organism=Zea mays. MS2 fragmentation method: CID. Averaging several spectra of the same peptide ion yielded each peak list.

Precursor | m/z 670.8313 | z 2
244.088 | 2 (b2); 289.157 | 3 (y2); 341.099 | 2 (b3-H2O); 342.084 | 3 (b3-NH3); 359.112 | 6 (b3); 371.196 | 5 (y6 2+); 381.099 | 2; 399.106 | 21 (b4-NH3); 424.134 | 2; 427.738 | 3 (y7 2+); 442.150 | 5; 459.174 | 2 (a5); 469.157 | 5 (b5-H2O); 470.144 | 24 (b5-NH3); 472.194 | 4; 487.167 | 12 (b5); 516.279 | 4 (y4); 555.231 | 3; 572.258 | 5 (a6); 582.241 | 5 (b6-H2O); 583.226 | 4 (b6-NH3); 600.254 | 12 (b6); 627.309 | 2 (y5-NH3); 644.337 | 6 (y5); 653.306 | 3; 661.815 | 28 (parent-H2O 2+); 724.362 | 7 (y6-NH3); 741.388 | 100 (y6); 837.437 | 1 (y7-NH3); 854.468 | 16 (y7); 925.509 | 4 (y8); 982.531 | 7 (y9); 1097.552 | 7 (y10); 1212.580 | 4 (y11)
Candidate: QDDGALPQNLNR
Estimated probability: 0.99
Calculated monoisotopic mass: 1339.6480 Da
Share of listed intensity explained: 94%
Bonds covered: 9 of 11
Residues the ladder does not order: N9-L10, N11-R12